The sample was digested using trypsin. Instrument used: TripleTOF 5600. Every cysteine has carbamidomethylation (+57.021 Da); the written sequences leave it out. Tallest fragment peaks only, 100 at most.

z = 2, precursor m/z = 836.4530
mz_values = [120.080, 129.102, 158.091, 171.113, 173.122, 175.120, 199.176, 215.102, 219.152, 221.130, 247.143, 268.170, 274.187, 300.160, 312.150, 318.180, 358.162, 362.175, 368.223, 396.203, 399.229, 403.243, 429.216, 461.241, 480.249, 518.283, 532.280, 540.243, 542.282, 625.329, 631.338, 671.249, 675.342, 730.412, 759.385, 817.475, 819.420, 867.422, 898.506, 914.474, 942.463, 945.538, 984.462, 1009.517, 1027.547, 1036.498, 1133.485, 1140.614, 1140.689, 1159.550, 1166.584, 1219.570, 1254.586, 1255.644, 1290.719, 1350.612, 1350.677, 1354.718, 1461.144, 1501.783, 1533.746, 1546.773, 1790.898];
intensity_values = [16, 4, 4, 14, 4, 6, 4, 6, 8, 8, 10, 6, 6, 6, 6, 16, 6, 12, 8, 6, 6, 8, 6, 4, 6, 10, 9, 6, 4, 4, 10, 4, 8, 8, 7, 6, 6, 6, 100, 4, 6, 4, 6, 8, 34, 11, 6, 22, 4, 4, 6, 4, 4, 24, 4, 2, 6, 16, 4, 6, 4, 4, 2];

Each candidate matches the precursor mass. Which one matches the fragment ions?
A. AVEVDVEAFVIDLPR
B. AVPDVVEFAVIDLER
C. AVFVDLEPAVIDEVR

The answer is C, AVFVDLEPAVIDEVR. Series b and y, matched ions: 5 for A, 8 for B and 13 for C.

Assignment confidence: confident, 99%
Fragment matches: y1 +R at 175.120; y2 +V at 274.187; y5 +IDE at 631.338; y6 +V at 730.412; y8 +PA at 898.506; y9 +E at 1027.547; y10 +L at 1140.614; y11 +D at 1255.644; y12 +V at 1354.718; y13 +F at 1501.783; b2 +AV at 171.113; b3 +F at 318.180; b5 +VD at 532.280; y1-NH3 at 158.091; y9-H2O at 1009.517; int(VD) at 215.102; int(VF) at 247.143; int(DLE) at 358.162; int(VFVD) at 461.241; imm F at 120.080